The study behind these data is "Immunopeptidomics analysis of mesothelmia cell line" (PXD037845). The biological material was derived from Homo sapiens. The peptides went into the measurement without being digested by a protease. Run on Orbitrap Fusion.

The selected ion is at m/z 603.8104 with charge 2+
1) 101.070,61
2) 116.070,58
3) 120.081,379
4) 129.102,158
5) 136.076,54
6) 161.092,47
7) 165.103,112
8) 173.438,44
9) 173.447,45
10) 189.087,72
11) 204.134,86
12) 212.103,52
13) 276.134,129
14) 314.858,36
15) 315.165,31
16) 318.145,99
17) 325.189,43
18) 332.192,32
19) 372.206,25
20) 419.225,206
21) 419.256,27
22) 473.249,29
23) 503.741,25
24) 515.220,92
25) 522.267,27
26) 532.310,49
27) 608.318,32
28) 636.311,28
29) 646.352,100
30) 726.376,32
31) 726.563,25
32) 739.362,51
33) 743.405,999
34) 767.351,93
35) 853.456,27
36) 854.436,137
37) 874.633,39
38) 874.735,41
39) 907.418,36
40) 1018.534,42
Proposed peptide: STFQPNISQGK (0.99)
PTMs: none; Chemical formula: C52H83N15O18; Calculated monoisotopic mass: 1205.6041 Da; Precursor mass error: +1.8 ppm; Share of listed intensity explained: 76%; Bonds covered: 7 of 10; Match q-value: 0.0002; Source protein: Myoferlin (MYOF, Q9NZM1); Residues: 1749-1759; Stretches of unproven order: S1-T2, F3-Q4, G10-K11
Fragment assignments:
204.134  y2
332.192  y3
419.225  y4
532.310  y5
646.352  y6
743.405  y7
372.206  y7(2+)
1018.534  y9
189.087  b2
129.102  y1-18
315.165  y3-17
726.376  y7-17
853.456  y8-18
854.436  y8-17
318.145  b3-18
161.092  a2
212.103  int(PN)
276.134  int(FQ)
325.189  int(PNI)
101.070  immonium Q
120.081  immonium F